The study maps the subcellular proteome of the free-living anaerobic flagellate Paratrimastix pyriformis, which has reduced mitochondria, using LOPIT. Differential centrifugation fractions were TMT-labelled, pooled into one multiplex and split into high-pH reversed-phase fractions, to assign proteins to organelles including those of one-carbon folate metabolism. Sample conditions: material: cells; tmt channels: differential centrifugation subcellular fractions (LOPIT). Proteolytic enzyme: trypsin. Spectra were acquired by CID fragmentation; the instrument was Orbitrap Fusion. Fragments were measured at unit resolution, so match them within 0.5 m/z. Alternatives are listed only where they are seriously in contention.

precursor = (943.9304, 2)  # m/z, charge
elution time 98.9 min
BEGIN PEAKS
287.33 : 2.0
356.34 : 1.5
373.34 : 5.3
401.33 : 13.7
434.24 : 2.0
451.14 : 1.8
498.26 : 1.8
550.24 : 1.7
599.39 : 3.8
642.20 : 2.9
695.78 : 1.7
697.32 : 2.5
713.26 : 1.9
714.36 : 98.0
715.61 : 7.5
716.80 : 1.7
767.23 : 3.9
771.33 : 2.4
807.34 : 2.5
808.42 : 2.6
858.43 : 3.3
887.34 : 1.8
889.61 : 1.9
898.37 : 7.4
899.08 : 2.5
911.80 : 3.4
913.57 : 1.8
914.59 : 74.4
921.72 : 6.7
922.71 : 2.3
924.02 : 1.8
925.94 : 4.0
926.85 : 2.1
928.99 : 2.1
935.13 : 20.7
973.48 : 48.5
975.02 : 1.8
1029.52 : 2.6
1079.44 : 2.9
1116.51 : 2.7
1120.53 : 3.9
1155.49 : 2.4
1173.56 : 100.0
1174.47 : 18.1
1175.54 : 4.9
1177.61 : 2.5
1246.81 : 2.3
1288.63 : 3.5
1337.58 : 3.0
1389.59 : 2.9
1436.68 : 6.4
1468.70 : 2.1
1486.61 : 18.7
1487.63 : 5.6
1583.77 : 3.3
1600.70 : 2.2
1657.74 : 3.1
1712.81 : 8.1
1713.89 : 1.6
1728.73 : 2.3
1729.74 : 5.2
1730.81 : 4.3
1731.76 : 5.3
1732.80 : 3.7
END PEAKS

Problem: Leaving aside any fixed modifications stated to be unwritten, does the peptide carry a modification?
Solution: Yes. Reportable: a TMT 6/10/11-plex tag on the N-terminus and carbamidomethylation on C11.

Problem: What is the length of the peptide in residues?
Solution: Its length is 15 residues.

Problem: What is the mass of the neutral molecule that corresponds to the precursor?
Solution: Applying (m/z − 1.00728) × 2 yields 1885.846 Da.

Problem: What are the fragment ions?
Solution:
914.59 → y7+
1029.52 → y8+ +D
1116.51 → y9+ +S
1173.56 → y10+ +G
1288.63 → y11+ +D
1389.59 → y12+ +T
1486.61 → y13+ +P
1600.70 → y14+ +N
287.33 → b1+ +(+229.16)-G
401.33 → b2+ +N
599.39 → b4+ +PT
714.36 → b5+ +D
771.33 → b6+ +G
858.43 → b7+ +S
973.48 → b8+ +D
1120.53 → b9+ +F
1177.61 → b10+ +G
1337.58 → b11+ +C(+57.02)
1436.68 → b12+ +V
1583.77 → b13+ +F
1712.81 → b14+ +E
434.24 → y3-NH3+
1155.49 → y10-H2O+
1468.70 → y13-H2O+
697.32 → b5-NH3+
373.34 → a2+
935.13 → prec-H2O++
1174.47 → y10+ isotope
1487.63 → y13+ isotope
1713.89 → b14+ isotope

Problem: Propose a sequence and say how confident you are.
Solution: (+229.16)-GNPTDGSDFGC(+57.02)VFER
Assignment confidence: near certain, 99%

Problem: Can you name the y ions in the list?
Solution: y7, y8, y9, y10, y11, y12, y13 and y14.

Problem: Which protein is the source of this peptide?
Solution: Nitroreductase family protein (PAPYR_36, A0ABQ8UZ55), residues 162 to 176.